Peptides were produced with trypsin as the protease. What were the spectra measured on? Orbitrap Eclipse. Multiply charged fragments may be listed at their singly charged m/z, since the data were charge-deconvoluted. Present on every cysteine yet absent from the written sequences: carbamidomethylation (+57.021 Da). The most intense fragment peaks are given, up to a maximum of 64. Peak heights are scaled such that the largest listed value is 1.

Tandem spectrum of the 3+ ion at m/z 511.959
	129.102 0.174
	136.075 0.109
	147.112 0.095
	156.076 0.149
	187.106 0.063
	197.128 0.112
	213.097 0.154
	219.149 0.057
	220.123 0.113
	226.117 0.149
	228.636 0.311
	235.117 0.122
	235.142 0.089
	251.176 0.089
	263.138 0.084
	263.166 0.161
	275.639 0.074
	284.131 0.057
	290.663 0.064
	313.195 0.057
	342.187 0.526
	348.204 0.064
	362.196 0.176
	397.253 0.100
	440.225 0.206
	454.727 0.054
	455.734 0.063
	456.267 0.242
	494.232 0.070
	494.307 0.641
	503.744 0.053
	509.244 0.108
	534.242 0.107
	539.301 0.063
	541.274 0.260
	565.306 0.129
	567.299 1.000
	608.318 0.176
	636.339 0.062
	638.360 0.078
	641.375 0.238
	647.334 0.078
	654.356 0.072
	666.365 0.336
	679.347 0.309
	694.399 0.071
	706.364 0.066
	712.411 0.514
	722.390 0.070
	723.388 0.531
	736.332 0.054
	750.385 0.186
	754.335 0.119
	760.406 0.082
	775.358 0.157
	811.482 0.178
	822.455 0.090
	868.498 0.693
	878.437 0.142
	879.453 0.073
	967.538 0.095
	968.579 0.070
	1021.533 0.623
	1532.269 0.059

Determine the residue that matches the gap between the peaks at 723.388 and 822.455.
The match is valine (V): gap 99.067, residue mass 99.068.

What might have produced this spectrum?
RANPQVGVAFPHIK [99%]

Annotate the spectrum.
129.102 -> y1-H2O; 147.112 -> y1; 220.123 -> b4++; 226.117 -> internal-PQ; 235.117 -> internal-PH; 275.639 -> b5-NH3++; 342.187 -> b3; 348.204 -> internal-PHI; 362.196 -> b7++; 397.253 -> y3; 494.307 -> y4; 539.301 -> a5; 567.299 -> b5; 641.375 -> y5; 666.365 -> b6; 706.364 -> b7-NH3; 712.411 -> y6; 723.388 -> b7; 811.482 -> y7; 822.455 -> b8; 868.498 -> y8

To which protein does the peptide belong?
X-ray repair cross-complementing protein 5 (XRCC5, P13010), residues 400 to 413.

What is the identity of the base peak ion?
What appears at m/z 567.299 is b5, namely the first 5 residues (RANPQ), charge 1+.